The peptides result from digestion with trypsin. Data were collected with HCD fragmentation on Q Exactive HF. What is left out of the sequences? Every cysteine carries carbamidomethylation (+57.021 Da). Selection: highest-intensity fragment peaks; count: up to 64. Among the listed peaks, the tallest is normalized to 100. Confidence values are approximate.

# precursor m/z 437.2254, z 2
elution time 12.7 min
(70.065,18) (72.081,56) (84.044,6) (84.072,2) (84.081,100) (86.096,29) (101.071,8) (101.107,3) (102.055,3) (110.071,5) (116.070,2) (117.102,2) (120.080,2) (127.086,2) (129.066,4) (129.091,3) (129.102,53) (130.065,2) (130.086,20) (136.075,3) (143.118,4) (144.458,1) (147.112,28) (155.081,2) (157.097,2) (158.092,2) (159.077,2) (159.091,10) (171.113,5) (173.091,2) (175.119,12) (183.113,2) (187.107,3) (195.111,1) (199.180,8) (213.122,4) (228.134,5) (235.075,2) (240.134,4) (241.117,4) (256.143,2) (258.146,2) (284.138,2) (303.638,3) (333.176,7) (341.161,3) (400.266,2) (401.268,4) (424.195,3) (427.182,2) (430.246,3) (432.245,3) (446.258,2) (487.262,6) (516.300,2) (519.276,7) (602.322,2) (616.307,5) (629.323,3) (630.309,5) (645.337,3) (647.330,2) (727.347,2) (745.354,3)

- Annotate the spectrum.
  {"147.11": "y1", "430.25": "y3", "487.26": "y4", "616.31": "y5", "745.35": "y6", "258.15": "b2", "727.35": "b6", "129.10": "y1-H2O", "130.09": "y1-NH3", "240.13": "b2-H2O", "241.12": "b2-NH3", "427.18": "b4-NH3", "101.11": "a1", "341.16": "GPW internal", "70.07": "immonium P", "84.04": "immonium E-H2O", "84.08": "immonium K-NH3", "102.06": "immonium E", "159.09": "immonium W"}

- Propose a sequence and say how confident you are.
  KEEGPWK
Confidence: 0.99

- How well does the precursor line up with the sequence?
  Theoretical m/z = 437.2269, thus error = -3.4 ppm.

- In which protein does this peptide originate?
  Translation initiation factor IF-2, mitochondrial (MTIF2, P46199, Homo sapiens), residues 73 to 79.

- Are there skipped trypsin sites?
  It contains 1, located after K1.